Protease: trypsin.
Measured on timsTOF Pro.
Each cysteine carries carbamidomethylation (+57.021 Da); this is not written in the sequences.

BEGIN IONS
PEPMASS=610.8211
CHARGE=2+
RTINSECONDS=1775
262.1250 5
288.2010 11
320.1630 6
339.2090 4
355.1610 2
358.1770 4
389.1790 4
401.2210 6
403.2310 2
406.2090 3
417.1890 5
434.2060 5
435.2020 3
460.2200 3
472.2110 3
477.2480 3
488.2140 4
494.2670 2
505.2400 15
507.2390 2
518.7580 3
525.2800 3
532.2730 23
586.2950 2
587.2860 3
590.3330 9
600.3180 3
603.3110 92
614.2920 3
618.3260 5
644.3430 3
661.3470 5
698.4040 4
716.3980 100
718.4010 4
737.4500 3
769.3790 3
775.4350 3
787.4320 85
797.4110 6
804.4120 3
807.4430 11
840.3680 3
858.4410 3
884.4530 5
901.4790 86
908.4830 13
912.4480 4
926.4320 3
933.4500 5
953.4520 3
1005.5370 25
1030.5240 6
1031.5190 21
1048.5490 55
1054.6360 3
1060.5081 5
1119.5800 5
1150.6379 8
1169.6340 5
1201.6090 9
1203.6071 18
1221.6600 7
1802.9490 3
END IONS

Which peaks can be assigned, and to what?
288.20 -> y2 +LR, 403.23 -> y3 +D, 532.27 -> y4 +E, 603.31 -> y5 +A, 716.40 -> y6 +L, 787.43 -> y7 +A, 901.48 -> y8 +N, 1048.55 -> y9 +F, 1119.58 -> y10 +A, 320.16 -> b3 +TAF, 434.21 -> b4 +N, 505.24 -> b5 +A, 618.33 -> b6 +L, 884.45 -> y8-NH3, 1030.52 -> y9-H2O, 1031.52 -> y9-NH3, 488.21 -> b5-NH3, 600.32 -> b6-H2O, 406.21 -> a4, 477.25 -> a5, 590.33 -> a6

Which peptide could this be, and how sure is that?
TAFNALAEDLR [almost certain]

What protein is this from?
Glutathione peroxidase (L917_00117, W2M4D6), residues 13 to 23; number of other genes with the same peptide: 4.

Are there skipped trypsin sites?
Count: 0.